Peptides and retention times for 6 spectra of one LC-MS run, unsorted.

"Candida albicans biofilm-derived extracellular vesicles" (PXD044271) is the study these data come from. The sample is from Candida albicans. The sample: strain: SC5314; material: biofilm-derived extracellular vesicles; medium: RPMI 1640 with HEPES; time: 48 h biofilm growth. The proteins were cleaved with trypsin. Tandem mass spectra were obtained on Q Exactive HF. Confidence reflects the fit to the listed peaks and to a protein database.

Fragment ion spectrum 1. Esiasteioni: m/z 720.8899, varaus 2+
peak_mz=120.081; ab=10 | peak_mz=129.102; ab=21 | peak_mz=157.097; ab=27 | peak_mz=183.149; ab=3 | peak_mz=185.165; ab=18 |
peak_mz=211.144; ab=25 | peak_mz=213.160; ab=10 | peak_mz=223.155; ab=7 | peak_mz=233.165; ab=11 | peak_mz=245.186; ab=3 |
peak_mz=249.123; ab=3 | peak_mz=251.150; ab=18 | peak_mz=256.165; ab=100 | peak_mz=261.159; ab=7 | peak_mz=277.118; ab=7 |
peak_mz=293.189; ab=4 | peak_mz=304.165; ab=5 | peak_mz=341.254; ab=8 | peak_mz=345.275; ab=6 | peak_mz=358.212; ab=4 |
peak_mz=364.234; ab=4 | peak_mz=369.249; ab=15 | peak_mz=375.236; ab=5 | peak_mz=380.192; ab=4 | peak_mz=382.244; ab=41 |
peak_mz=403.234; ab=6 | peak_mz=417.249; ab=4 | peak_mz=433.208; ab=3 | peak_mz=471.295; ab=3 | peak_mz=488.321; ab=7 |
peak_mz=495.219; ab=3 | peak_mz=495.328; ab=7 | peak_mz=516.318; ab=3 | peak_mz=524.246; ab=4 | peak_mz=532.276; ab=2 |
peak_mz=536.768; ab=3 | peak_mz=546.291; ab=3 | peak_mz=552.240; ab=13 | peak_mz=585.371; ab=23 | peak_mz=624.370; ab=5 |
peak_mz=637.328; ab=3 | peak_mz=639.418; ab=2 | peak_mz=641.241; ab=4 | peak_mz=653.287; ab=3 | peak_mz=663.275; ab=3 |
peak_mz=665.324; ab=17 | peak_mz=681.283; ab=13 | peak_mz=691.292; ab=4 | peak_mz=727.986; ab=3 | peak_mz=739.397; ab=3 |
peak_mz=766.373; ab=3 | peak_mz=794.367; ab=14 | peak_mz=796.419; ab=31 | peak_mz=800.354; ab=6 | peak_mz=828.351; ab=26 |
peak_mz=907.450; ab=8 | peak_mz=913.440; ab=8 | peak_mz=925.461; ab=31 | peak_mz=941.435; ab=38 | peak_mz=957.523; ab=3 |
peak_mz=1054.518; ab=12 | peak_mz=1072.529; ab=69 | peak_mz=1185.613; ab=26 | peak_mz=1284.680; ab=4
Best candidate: GVVIFEGDEIHIL
Conf.: confident
Peak identities: 245.186: y(2) | 382.244: y(3) | 495.328: y(4) | 624.370: y(5) | 739.397: y(6) | 796.419: y(7) | 925.461: y(8) | 1072.529: y(9) | 536.768: y(9)++ | 1185.613: y(10) | 1284.680: y(11) | 157.097: b(2) | 256.165: b(3) | 369.249: b(4) | 516.318: b(5) | 364.234: y(3)-H2O | 907.450: y(8)-H2O | 1054.518: y(9)-H2O | 129.102: a(2) | 341.254: a(4) | 488.321: a(5) | 185.165: VI-CO internal | 213.160: VI internal | 223.155: IH-CO internal | 233.165: IF-CO internal | 249.123: FE-CO internal | 251.150: IH internal | 261.159: IF internal | 277.118: FE internal | 380.192: EIH internal | 495.219: DEIH internal | 120.081: F immonium
Elution time: 75.7 minutes

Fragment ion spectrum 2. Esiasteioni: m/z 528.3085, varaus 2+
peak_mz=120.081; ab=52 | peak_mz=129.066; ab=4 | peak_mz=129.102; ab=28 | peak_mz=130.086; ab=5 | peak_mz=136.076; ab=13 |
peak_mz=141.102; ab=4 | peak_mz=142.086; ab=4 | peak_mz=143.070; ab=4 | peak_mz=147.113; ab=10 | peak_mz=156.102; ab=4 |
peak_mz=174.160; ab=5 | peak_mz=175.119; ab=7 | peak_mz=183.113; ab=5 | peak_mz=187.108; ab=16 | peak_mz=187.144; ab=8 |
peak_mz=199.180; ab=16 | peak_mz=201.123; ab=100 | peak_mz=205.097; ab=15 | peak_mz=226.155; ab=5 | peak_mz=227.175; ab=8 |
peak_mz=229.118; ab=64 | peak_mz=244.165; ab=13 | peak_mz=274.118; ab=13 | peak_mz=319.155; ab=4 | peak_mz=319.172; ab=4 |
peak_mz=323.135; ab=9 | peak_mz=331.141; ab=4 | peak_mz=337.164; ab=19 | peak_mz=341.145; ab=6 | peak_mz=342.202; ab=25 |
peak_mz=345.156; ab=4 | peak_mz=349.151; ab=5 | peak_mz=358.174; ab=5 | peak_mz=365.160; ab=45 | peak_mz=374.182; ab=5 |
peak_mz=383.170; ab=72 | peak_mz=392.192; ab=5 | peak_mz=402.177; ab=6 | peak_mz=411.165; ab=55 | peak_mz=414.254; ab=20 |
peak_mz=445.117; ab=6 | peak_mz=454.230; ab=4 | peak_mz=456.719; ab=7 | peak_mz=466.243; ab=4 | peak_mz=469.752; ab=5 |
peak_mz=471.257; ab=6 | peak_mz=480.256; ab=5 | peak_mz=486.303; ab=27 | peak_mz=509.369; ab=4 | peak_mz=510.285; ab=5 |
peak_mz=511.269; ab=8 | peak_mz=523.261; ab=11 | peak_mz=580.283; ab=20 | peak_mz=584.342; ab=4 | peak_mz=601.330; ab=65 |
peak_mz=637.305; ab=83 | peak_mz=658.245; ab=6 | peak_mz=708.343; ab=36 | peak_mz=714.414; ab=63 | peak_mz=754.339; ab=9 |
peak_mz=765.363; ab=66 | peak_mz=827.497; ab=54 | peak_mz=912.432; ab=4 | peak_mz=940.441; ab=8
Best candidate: DILLN[+0.9840]NKPK
Conf.: confident
Peak identities: 147.113: y(1) | 244.165: y(2) | 486.303: y(4) | 601.330: y(5) | 714.414: y(6) | 827.497: y(7) | 414.254: y(7)++ | 229.118: b(2) | 342.202: b(3) | 129.102: y(1)-H2O | 130.086: y(1)-NH3 | 226.155: y(2)-H2O | 201.123: a(2) | 358.174: N[+0.9840]NK internal | 471.257: LN[+0.9840]NK internal
Elution time: 39.4 minutes

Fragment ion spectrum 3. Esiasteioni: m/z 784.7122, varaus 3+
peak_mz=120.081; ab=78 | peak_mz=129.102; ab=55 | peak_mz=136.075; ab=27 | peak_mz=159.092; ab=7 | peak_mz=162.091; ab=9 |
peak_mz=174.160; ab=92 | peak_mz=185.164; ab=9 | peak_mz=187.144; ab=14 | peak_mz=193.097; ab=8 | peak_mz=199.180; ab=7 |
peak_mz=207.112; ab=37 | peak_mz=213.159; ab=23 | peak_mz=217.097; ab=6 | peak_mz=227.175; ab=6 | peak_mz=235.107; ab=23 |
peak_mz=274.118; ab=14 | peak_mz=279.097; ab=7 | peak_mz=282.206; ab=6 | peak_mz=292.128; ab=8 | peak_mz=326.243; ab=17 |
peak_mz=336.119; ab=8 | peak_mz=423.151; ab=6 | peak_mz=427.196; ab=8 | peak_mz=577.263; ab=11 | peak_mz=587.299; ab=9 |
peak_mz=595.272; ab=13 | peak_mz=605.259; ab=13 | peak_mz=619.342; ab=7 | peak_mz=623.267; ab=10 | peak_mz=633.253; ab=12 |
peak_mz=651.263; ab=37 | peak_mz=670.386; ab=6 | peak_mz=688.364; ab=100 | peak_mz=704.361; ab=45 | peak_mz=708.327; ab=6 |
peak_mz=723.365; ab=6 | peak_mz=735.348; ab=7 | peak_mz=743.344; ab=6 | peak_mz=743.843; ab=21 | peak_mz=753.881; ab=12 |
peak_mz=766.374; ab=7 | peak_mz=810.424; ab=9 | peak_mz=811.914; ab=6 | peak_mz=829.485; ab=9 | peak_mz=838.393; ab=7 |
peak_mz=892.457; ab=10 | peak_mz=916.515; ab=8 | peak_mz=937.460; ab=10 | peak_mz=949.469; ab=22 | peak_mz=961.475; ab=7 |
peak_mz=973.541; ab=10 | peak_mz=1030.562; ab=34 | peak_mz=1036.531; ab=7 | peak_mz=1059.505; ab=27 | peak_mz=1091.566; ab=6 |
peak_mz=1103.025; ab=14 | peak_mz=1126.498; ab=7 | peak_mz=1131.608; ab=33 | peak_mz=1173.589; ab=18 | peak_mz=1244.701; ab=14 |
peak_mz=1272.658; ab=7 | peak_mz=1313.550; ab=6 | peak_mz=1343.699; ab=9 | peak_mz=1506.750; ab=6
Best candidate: FSGYDYLYAVHVVDKPAYSAS
Conf.: confident
Peak identities: 595.272: y(6) | 723.365: y(7) | 838.393: y(8) | 937.460: y(9) | 1036.531: y(10) | 1173.589: y(11) | 587.299: y(11)++ | 1272.658: y(12) | 1343.699: y(13) | 1506.750: y(14) | 753.881: y(14)++ | 810.424: y(15)++ | 949.469: y(17)++ | 1059.505: y(19)++ | 1103.025: y(20)++ | 235.107: b(2) | 292.128: b(3) | 708.327: b(12)++ | 577.263: y(6)-H2O | 217.097: b(2)-H2O | 274.118: b(3)-H2O | 207.112: a(2) | 336.119: GYD internal | 423.151: SGYD internal | 120.081: F immonium | 136.075: Y immonium
Elution time: 65.8 minutes

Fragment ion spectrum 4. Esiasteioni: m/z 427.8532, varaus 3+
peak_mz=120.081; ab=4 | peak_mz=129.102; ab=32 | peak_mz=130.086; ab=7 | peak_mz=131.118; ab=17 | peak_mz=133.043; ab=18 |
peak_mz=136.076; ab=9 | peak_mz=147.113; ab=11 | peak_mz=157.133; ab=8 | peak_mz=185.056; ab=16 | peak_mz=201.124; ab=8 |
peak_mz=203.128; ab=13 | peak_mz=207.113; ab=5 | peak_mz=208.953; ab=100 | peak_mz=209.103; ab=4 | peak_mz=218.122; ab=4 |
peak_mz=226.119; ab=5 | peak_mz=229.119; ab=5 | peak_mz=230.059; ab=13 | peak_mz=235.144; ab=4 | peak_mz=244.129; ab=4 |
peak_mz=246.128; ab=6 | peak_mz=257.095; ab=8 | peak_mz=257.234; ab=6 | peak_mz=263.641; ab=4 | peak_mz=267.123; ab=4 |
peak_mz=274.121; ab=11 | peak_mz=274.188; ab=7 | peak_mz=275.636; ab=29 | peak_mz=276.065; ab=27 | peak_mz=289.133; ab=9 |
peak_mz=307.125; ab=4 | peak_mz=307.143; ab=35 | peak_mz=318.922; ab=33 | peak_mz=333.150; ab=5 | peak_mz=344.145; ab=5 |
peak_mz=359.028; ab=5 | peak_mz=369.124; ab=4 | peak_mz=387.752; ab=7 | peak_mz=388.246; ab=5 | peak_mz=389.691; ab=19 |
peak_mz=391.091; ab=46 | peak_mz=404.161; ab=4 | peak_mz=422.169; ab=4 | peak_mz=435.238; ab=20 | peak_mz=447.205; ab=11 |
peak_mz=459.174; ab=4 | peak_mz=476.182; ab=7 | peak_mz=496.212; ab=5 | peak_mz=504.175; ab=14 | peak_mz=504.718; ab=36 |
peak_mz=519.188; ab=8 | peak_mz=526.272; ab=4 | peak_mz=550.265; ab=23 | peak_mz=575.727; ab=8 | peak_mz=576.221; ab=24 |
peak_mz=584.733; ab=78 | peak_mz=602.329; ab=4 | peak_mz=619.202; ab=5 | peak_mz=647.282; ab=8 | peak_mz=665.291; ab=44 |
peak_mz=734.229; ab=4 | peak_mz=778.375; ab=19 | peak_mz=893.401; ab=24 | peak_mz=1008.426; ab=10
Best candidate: LC[+57.0215]DDLDDKC[+57.0215]K
Conf.: confident
Peak identities: 147.113: y(1) | 307.143: y(2) | 435.238: y(3) | 218.122: y(3)++ | 550.265: y(4) | 275.636: y(4)++ | 665.291: y(5) | 333.150: y(5)++ | 778.375: y(6) | 389.691: y(6)++ | 893.401: y(7) | 447.205: y(7)++ | 1008.426: y(8) | 504.718: y(8)++ | 584.733: y(9)++ | 274.121: b(2) | 504.175: b(4) | 129.102: y(1)-H2O | 130.086: y(1)-NH3 | 289.133: y(2)-H2O | 267.123: y(4)-NH3++ | 647.282: y(5)-H2O | 575.727: y(9)-H2O++ | 576.221: y(9)-NH3++ | 246.128: a(2) | 476.182: a(4) | 201.124: DL-CO internal | 229.119: DL internal | 244.129: DK internal | 276.065: C[+57.0215]D internal | 344.145: DDL internal | 391.091: C[+57.0215]DD internal | 404.161: DKC[+57.0215] internal | 459.174: DDLD internal | 519.188: DDKC[+57.0215] internal | 133.043: C(cam) immonium
Elution time: 30.6 minutes

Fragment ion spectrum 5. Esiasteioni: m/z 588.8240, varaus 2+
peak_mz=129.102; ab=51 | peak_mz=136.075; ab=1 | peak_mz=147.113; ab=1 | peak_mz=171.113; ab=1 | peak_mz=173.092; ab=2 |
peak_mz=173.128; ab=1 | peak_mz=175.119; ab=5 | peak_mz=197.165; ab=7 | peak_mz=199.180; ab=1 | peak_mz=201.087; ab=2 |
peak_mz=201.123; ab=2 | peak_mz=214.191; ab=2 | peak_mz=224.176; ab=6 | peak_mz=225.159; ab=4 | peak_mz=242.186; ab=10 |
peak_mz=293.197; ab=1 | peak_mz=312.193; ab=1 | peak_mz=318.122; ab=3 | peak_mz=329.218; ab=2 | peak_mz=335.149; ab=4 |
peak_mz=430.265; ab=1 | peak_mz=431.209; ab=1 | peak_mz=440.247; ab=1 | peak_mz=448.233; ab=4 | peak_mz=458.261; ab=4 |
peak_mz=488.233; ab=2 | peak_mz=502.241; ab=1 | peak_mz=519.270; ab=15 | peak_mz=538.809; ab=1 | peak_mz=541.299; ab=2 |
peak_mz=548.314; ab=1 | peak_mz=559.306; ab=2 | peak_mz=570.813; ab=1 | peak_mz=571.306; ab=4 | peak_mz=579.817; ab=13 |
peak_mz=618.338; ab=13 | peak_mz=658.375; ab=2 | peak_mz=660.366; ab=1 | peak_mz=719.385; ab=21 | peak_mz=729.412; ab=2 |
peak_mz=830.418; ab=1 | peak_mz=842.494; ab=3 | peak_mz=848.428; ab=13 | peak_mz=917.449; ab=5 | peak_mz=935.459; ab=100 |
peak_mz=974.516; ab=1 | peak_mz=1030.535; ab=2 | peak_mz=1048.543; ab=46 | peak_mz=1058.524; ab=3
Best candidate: KLSETVAIC[+57.0215]R
Conf.: confident
Peak identities: 175.119: y(1) | 335.149: y(2) | 448.233: y(3) | 519.270: y(4) | 618.338: y(5) | 719.385: y(6) | 848.428: y(7) | 935.459: y(8) | 1048.543: y(9) | 242.186: b(2) | 329.218: b(3) | 458.261: b(4) | 559.306: b(5) | 658.375: b(6) | 729.412: b(7) | 842.494: b(8) | 318.122: y(2)-NH3 | 431.209: y(3)-NH3 | 502.241: y(4)-NH3 | 830.418: y(7)-H2O | 917.449: y(8)-H2O | 1030.535: y(9)-H2O | 224.176: b(2)-H2O | 225.159: b(2)-NH3 | 312.193: b(3)-NH3 | 440.247: b(4)-H2O | 541.299: b(5)-H2O | 214.191: a(2) | 430.265: a(4) | 579.817: p-H2O++ | 171.113: VA internal | 173.128: LS-CO internal | 201.123: LS internal
Elution time: 35.1 minutes

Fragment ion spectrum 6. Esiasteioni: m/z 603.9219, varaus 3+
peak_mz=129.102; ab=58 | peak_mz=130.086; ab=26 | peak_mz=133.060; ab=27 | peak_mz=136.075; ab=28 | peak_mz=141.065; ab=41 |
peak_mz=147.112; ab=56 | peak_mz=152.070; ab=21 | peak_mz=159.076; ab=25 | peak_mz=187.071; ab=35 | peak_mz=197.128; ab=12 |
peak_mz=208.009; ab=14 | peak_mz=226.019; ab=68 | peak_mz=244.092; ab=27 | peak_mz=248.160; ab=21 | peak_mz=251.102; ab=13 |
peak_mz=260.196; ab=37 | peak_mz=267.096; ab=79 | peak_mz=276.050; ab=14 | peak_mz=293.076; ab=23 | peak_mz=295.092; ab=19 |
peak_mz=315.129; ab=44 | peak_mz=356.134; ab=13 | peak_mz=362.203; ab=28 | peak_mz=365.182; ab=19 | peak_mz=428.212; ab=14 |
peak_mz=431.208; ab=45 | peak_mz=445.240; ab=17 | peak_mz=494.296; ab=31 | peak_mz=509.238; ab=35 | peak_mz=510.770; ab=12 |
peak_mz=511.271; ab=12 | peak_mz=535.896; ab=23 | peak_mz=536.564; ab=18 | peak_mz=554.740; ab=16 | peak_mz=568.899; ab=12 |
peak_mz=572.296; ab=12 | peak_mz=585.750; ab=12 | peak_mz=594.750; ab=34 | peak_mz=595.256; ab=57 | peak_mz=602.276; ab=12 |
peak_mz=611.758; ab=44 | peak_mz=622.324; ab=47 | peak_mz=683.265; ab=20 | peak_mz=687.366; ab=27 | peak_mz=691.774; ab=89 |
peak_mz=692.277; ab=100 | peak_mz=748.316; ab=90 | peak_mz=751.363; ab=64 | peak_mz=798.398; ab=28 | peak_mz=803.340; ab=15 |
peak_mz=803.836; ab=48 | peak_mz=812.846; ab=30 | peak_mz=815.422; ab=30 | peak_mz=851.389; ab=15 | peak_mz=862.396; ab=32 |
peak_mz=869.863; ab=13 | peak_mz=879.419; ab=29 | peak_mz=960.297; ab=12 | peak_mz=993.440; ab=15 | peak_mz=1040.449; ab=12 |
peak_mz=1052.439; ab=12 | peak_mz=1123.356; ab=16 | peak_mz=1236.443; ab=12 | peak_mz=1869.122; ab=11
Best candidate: ADQIC[+57.0215]NDHC[+57.0215]SN[+0.9840]AYLK
Conf.: probable
Peak identities: 147.112: y(1) | 260.196: y(2) | 494.296: y(4) | 993.440: y(8) | 554.740: y(9)++ | 611.758: y(10)++ | 691.774: y(11)++ | 748.316: y(12)++ | 869.863: y(14)++ | 187.071: b(2) | 315.129: b(3) | 428.212: b(4) | 129.102: y(1)-H2O | 130.086: y(1)-NH3 | 683.265: y(11)-NH3++ | 803.340: y(13)-H2O++ | 803.836: y(13)-NH3++ | 159.076: a(2) | 136.075: Y immonium | 692.277: y(11)++ M+1
Elution time: 36.8 minutes